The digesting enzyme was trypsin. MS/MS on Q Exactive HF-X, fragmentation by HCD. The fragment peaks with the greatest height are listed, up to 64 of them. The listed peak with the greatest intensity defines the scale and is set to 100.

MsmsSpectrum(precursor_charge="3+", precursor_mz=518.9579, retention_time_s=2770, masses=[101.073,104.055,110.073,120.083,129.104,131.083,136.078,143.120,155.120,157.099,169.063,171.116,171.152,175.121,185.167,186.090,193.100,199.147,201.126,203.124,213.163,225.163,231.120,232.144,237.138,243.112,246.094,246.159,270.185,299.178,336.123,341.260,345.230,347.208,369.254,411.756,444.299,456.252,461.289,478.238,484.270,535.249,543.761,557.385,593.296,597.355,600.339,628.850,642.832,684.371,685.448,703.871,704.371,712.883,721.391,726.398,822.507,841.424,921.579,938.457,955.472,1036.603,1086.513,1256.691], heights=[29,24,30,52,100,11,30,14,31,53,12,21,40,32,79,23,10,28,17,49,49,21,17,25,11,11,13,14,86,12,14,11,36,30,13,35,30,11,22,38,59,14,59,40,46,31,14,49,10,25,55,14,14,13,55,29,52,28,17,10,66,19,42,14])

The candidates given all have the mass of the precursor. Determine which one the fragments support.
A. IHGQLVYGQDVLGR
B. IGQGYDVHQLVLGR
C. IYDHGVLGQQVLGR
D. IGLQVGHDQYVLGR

Result: B, IGQGYDVHQLVLGR.

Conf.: very strong, 99%
What each peak is:
685.448 → y_6
721.391 → y_13++
822.507 → y_7
628.850 → y_11++
557.385 → y_5
345.230 → y_3
411.756 → y_7++
175.121 → y_1
444.299 → y_4
136.078 → immonium Y
110.073 → immonium H
101.073 → immonium Q
232.144 → y_2
684.371 → y_12-NH3++
461.289 → y_8++
171.116 → b_2
1036.603 → y_9
921.579 → y_8
336.123 → GYD internal
600.339 → y_10++
1256.691 → y_11
143.120 → a_2
712.883 → y_13-NH3++
299.178 → b_3
243.112 → GQG internal
Probable second peptide in the scan: GVLVVMNDEIHTAR (3+, m/z 518.62): b_2 157.099, y_2 246.159, b_3 270.185, y_3 347.208, b_4 369.254, y_4 484.270, y_5 597.355, y_6 726.398, y_7 841.424, y_8 955.472, y_9 1086.513